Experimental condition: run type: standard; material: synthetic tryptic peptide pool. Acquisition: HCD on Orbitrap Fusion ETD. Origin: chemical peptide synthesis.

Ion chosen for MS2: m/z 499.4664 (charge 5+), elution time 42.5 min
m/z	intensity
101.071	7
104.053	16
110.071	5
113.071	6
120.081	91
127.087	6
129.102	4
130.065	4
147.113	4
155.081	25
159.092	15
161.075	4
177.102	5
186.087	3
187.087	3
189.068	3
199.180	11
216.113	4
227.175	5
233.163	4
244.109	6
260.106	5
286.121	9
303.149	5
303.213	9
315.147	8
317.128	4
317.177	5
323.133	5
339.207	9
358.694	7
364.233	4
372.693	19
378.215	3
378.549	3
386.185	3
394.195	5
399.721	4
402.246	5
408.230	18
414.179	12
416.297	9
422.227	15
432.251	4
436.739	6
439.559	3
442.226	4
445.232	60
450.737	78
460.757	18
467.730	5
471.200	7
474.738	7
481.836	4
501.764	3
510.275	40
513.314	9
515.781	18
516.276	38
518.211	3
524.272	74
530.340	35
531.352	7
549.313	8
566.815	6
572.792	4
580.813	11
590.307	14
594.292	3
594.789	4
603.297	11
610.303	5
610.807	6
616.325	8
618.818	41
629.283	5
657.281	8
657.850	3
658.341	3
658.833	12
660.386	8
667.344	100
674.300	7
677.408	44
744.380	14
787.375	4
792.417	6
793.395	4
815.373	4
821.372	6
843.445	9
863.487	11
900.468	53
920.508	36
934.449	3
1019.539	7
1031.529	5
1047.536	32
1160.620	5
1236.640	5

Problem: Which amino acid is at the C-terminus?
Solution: Lysine, symbol K.

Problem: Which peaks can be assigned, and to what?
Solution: {"y1": 147.11, "y2": 303.21, "y3": 416.30, "y4": 530.34, "y5": 677.41, "y5²⁺": 339.21, "y6": 863.49, "y6²⁺": 432.25, "y7": 920.51, "y7²⁺": 460.76, "y9²⁺": 590.31, "y10²⁺": 618.82, "y11²⁺": 667.34, "y11³⁺": 445.23, "b2": 227.18, "b3": 364.23, "b5": 616.33, "b6": 744.38, "b6²⁺": 372.69, "b7": 843.45, "b7²⁺": 422.23, "b8": 900.47, "b8²⁺": 450.74, "b9": 1047.54, "b9²⁺": 524.27, "b10": 1160.62, "b10²⁺": 580.81, "b12²⁺": 657.85, "y1-H2O": 129.10, "y4-NH3": 513.31, "y5-NH3": 660.39, "y8-NH3²⁺": 516.28, "y10-NH3²⁺": 610.30, "y11-NH3²⁺": 658.83, "b8-NH3²⁺": 442.23, "a2": 199.18, "a9": 1019.54, "int(PG-CO)": 127.09, "int(PG)": 155.08, "int(GM-CO)": 161.08, "int(QG)": 186.09, "int(GM)": 189.07, "int(GW-CO)": 216.11, "int(GW)": 244.11, "int(MQ)": 260.11, "int(PGM)": 286.12, "int(GMQ)": 317.13, "int(PGMQ)": 414.18, "int(PGMQG)": 471.20, "int(HHDQ)": 518.21, "int(PGMQGW)": 657.28, "immonium Q": 101.07, "immonium M": 104.05, "immonium H": 110.07, "immonium F": 120.08, "immonium W": 159.09, "y4 isotope": 531.35, "y10-NH3²⁺ isotope": 610.81, "b12²⁺ isotope": 658.34}

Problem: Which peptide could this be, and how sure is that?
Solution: LIHHDQVGFIPGMQGWFNIRK - 99%

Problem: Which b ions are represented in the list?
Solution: b2, b3, b5, b6, b7, b8, b9, b10 and b12.

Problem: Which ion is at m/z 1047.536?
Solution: Ion: b9. m/z: 1047.536. Corresponds to the first 9 residues (LIHHDQVGF), charge 1+.

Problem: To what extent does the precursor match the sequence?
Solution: Error +2.3 ppm vs. calculated m/z 499.4653.

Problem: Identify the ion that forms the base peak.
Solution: What appears at m/z 667.344 is y11²⁺, namely the last 11 residues (PGMQGWFNIRK), charge 2+.